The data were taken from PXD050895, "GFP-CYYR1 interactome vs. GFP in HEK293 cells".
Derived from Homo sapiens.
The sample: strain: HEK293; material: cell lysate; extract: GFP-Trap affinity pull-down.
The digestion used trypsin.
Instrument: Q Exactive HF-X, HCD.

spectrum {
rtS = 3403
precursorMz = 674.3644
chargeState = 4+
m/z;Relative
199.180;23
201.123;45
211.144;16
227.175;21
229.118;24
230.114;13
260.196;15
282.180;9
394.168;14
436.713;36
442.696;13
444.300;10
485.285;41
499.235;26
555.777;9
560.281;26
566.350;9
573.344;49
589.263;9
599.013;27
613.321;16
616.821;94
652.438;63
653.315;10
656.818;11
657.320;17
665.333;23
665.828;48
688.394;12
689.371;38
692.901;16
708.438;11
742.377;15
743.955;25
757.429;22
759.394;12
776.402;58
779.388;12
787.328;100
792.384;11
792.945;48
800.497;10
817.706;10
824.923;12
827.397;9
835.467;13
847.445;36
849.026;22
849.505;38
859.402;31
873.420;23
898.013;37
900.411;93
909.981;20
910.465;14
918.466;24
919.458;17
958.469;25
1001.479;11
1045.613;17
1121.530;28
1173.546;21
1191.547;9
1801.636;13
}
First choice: TICM[Oxidation]QHGPLLTFHLNLTQGTALIR, 0.60
Precursor neutral mass: 2693.428 Da
What each peak is: b7 at 787.328, y14++ at 792.945, y15++ at 849.505, b9++ at 499.235, b16++ at 918.466, b7++ at 394.168, b8++ at 442.696, b10++ at 555.777